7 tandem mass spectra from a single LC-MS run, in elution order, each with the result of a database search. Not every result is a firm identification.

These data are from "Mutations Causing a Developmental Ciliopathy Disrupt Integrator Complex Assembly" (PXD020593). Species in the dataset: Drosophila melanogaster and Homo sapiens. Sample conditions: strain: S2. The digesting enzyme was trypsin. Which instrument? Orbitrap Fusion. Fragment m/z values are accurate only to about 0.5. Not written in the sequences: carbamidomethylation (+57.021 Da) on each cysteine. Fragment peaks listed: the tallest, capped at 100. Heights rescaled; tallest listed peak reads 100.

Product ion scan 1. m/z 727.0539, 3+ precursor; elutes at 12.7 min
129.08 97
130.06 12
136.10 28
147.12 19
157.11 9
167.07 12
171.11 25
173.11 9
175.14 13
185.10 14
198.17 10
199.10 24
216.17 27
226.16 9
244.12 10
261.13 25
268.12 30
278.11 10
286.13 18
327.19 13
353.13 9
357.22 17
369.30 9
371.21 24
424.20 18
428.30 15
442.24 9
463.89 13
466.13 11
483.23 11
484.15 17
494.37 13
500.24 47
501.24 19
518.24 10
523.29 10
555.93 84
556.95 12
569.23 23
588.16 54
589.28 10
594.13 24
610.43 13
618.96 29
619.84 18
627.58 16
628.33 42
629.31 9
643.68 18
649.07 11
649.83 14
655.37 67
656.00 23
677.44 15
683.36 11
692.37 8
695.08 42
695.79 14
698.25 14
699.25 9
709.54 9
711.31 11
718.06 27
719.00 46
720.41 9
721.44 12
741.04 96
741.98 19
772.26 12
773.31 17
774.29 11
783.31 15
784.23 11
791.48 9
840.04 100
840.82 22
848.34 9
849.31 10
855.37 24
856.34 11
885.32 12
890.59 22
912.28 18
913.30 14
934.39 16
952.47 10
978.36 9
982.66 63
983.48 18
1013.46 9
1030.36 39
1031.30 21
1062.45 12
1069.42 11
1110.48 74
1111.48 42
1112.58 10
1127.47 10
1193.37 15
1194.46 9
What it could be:
1. SKPSTPTPSSVPSAGAVKPNNR (very high)
What each peak is: {"y17(2+)": 840.04, "y15(2+)": 741.04, "y11(2+)": 555.93, "y11": 1110.48, "y20(3+)": 655.37, "y20(2+)": 982.66, "y4": 500.24, "y11+i": 1111.48, "y5": 628.33, "b2": 216.17, "b2-17": 199.10, "y8": 855.37, "y18(2+)": 890.59, "b13(2+)": 627.58, "y1": 175.14, "b11": 1069.42, "y13(2+)": 649.07, "y8+i": 856.34, "b5-18 or y4-17": 483.23, "b10-18": 952.47, "y10": 1013.46, "b9(2+)": 442.24, "y1-18 or b3(2+)": 157.11, "y5+i": 629.31, "y16(2+)": 791.48}

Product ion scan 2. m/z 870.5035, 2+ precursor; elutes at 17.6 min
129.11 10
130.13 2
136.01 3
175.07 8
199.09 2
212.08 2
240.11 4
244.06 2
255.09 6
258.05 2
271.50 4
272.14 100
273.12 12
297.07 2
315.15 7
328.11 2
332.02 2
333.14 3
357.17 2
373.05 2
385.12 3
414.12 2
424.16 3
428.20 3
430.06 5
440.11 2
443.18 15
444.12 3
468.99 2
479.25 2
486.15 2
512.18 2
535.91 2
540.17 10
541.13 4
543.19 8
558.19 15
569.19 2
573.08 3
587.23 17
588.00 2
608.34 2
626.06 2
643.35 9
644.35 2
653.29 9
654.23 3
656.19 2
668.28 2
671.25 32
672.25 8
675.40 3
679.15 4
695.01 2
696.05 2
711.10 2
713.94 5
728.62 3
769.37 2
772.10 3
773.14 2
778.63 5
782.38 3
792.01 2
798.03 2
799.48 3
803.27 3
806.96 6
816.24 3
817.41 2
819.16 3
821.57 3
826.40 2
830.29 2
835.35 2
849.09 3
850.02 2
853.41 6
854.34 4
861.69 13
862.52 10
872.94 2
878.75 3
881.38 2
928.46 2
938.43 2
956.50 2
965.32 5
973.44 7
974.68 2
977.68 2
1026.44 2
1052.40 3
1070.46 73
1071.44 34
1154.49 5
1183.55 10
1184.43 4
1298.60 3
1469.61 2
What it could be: none found

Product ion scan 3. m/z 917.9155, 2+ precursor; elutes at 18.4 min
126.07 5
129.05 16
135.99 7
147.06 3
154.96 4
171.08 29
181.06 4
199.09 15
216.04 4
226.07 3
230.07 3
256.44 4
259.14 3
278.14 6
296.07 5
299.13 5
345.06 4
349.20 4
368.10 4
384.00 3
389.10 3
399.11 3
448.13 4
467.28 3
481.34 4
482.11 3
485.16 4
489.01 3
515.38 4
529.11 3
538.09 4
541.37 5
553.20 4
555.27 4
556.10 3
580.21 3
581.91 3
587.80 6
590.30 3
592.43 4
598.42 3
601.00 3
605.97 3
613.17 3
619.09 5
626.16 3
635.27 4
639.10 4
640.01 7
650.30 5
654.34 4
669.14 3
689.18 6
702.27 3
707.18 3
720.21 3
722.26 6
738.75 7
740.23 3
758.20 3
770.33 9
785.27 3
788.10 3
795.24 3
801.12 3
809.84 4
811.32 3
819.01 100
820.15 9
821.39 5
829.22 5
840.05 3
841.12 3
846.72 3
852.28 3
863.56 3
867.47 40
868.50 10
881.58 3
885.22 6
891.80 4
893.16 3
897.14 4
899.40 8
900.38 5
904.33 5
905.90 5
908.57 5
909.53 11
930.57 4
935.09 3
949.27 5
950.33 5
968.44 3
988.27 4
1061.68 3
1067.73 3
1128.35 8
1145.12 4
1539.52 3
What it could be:
1. TPPPSQVCFVSGCENR (high)
What each peak is: {"y14(2+)": 819.01, "b8 or y15(2+)": 867.47, "a2": 171.08, "b2": 199.09, "y13(2+)": 770.33, "y9": 1128.35, "b3-18": 278.14, "y6": 722.26, "b3": 296.07, "b2-18": 181.06, "y5": 635.27, "b6-18": 590.30, "a6": 580.21, "y8": 968.44}

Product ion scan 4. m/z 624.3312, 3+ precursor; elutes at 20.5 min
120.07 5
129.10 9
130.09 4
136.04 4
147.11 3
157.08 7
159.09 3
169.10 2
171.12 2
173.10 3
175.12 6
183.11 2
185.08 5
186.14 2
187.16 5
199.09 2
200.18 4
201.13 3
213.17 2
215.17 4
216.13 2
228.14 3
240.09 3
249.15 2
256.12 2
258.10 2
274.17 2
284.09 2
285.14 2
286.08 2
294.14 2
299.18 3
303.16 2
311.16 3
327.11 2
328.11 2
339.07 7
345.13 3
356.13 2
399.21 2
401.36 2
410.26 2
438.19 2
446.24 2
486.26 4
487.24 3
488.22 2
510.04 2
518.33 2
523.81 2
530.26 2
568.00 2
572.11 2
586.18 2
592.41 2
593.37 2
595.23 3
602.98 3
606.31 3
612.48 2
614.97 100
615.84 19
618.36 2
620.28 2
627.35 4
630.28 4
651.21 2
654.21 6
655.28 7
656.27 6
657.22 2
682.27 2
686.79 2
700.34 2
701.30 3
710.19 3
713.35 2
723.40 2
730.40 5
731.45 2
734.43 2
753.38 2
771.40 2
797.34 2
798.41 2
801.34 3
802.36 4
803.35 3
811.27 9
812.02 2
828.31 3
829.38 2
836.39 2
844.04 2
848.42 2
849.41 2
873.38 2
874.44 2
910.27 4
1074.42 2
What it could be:
1. AINISLGQGSSNAQHVFK (high)
What each peak is: {"y1-18": 129.10, "a2": 157.08, "Imm-F": 120.07, "y14(2+)": 730.40, "b2": 185.08, "y12(2+)": 630.28, "y1": 147.11, "b3": 299.18, "y2": 294.14, "y16(2+)": 844.04, "y4": 530.26}

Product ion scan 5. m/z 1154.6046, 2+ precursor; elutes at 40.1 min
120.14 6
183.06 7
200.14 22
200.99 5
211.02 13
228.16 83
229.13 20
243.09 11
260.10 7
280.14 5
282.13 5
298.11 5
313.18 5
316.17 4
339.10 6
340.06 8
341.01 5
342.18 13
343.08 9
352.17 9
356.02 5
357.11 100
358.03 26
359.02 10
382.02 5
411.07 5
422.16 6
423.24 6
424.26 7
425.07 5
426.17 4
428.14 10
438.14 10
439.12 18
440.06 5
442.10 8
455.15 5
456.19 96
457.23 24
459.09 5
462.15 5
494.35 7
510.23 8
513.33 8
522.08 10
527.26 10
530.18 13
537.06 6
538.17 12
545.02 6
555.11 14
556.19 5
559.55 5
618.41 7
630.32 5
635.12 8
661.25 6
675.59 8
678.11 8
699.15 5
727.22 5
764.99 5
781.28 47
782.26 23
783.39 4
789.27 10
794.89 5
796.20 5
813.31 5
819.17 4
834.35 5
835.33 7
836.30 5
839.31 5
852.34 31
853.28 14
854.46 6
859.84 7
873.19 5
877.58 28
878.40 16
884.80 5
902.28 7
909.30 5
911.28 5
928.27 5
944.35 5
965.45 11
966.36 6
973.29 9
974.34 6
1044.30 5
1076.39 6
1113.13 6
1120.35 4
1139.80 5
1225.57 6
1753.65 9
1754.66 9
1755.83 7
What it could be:
1. NLEVVPLFGDMQIAPFNYIK (very high)
What each peak is: {"b3": 357.11, "b4": 456.19, "b2": 228.16, "y6": 781.28, "y7": 852.34, "y15(2+)": 877.58, "b3+i": 358.03, "b4+i": 457.23, "y6+i": 782.26, "a2": 200.14, "b4-17": 439.12, "b5": 555.11, "y7+i": 853.28, "b2-17": 211.02, "b5-17": 538.17, "y8": 965.45, "y2-17": 243.09, "a5": 527.26, "b4-18": 438.14, "a4": 428.14, "b3-17": 340.06, "y7-17": 835.33, "y2": 260.10, "b3-18": 339.10, "Imm-F": 120.14, "y3": 423.24, "y8+i": 966.36, "b4-17+i": 440.06, "b5+i": 556.19, "y7-17+i": 836.30, "y7-18": 834.35}

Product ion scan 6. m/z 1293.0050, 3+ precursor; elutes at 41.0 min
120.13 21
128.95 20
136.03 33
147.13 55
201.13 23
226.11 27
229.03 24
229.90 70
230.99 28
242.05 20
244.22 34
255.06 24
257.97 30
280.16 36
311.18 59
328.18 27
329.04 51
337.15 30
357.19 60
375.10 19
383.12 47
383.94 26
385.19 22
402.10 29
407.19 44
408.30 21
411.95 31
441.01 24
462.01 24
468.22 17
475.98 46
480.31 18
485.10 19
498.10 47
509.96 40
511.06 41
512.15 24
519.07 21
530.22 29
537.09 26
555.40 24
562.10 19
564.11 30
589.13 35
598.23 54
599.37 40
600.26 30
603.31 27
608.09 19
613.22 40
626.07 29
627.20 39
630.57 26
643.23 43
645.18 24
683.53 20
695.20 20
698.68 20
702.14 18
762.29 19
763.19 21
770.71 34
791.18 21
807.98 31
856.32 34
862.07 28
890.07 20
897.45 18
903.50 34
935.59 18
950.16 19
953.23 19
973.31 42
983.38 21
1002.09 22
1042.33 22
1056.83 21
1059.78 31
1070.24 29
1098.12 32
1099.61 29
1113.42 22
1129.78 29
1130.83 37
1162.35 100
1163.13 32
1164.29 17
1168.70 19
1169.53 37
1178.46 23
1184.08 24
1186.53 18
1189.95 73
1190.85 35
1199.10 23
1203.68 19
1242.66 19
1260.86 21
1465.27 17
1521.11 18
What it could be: unidentified

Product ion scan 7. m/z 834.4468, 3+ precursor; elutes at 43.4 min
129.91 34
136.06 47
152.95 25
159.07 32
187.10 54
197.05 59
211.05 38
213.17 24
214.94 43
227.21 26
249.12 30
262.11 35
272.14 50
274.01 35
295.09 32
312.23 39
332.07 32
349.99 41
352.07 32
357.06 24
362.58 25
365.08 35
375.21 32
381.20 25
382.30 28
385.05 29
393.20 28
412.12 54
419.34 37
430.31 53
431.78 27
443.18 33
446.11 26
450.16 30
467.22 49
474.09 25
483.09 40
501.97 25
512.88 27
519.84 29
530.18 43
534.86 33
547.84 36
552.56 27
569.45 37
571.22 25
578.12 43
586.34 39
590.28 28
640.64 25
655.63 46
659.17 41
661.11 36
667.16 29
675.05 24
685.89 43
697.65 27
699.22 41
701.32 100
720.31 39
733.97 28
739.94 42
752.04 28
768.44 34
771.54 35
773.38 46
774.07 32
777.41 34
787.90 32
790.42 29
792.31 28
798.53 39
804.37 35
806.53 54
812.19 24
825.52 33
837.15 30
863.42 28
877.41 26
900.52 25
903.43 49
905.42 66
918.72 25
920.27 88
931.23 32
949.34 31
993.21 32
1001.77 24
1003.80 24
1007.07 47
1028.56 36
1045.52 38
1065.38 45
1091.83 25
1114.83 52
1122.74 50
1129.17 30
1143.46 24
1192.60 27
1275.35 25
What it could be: not identified